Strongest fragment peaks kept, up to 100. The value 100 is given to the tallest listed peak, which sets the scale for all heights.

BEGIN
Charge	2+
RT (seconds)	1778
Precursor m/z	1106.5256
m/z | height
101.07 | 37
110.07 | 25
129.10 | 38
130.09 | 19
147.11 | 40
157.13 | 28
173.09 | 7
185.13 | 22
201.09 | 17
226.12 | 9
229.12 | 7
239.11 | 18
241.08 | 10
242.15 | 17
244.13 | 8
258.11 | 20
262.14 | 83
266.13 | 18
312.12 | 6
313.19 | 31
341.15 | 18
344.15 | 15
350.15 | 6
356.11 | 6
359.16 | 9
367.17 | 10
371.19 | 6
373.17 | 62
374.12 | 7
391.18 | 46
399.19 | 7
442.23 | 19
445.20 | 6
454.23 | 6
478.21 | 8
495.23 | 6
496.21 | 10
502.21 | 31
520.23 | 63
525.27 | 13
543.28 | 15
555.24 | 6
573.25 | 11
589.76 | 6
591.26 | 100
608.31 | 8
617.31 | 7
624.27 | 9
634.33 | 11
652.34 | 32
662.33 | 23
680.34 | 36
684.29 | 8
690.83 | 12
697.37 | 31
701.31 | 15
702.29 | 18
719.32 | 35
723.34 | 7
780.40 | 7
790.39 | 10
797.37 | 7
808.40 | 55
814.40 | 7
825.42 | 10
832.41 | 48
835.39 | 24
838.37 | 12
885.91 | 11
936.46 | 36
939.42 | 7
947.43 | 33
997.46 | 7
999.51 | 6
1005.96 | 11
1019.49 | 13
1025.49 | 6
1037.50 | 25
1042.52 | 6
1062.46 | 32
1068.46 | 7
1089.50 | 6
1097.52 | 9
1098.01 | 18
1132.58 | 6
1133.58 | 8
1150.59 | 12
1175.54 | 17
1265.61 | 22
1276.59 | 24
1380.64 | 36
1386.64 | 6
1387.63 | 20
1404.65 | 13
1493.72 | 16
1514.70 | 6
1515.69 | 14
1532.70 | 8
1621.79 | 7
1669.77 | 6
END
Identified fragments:
ion	m/z
imm. Q	101.07
imm. H	110.07
y1-H2O	129.10
y1-NH3	130.09
y1	147.11
a2	157.13
internal AE-CO	173.09
b2	185.13
internal AE	201.09
internal LD	229.12
internal TH	239.11
internal LQ	242.15
y2-H2O	244.13
internal QE	258.11
y2	262.14
internal HQ	266.13
b3	313.19
internal QET-H2O	341.15
internal LDD	344.15
internal EED-H2O	356.11
internal QET	359.16
internal THQ	367.17
internal LQE	371.19
y3-H2O	373.17
internal EED	374.12
y3	391.18
b4	442.23
internal TLDD	445.20
internal THQQ	495.23
internal QETH	496.21
y4-H2O	502.21
y4	520.23
b5-H2O	525.27
b5	543.28
y5-H2O	573.25
y5	591.26
a6	652.34
b6-H2O	662.33
b6	680.34
b12++	690.83
y6-H2O	701.31
y6-NH3	702.29
y6	719.32
a7	780.40
b7-H2O	790.39
b7	808.40
y7-H2O	814.40
y7	832.41
y14++	835.39
y15++	885.91
b8	936.46
y8	947.43
y17-NH3++	1005.96
b9-H2O	1019.49
b9	1037.50
y9	1062.46
p-H2O++	1097.52
p-NH3++	1098.01
b10-H2O	1132.58
b10-H2O M+1	1133.58
b10	1150.59
y10	1175.54
b11	1265.61
y11	1276.59
b12	1380.64
y12-H2O	1386.64
y12-NH3	1387.63
y12	1404.65
b13	1493.72
y13-H2O	1514.70
y13-NH3	1515.69
y13	1532.70
b14	1621.79
y14	1669.77
Candidate: ALQETHQQTLDDLQAEEDK
Probability correct: 99%
Molecular formula: C91H146N26O38; Protein match: Myosin-8 (MYH8, P13535); Protein positions: 1001-1019; Species: Homo sapiens; Residues whose order the peaks leave open: A1-L2

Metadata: Organism(s): Homo sapiens. Recorded for this sample: clinical group: histologically normal; time: adult; material: esophagus; extract: basic reversed-phase peptide fractionation; method: basic reversed-phase fractionation, LTQ Orbitrap Velos; fraction: 08. Proteolysis: trypsin. Method used for fragmentation: HCD.